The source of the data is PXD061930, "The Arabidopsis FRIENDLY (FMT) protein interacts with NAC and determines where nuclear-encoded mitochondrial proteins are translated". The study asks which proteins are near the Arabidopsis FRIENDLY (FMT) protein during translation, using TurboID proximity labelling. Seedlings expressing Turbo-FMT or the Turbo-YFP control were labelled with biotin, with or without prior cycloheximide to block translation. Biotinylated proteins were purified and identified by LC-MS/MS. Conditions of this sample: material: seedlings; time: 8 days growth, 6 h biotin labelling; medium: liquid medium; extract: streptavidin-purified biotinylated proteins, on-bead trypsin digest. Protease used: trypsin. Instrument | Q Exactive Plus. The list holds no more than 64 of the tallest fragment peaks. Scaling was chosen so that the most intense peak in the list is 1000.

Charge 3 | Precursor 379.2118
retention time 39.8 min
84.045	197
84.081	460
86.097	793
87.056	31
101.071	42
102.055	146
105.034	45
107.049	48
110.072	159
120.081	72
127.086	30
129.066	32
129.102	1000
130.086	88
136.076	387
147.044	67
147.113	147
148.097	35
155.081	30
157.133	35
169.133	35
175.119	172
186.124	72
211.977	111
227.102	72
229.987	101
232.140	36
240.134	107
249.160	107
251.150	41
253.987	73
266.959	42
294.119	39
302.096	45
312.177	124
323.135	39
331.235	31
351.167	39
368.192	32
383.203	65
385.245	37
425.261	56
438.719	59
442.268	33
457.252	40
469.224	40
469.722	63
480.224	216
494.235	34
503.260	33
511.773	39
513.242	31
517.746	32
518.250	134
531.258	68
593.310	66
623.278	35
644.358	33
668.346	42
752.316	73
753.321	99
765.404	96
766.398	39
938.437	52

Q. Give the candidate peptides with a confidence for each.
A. IKEPNEIHR 99%

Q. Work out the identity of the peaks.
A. y1 = 175.119 | y2 = 312.177 | y3 = 425.261 | y5 = 668.346 | y6 = 765.404 | y6++ = 383.203 | y8++ = 511.773 | y7-H2O++ = 438.719 | y8-NH3++ = 503.260 | internal-NEIH = 494.235 | imm(E-H2O) = 84.045 | imm(K-NH3) = 84.081 | imm(L/I) = 86.097 | imm(N) = 87.056 | imm(E) = 102.055 | imm(H) = 110.072

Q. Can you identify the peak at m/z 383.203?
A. At m/z 383.203 the ion is y6++, which denotes the last 6 residues (PNEIHR), charge 2+.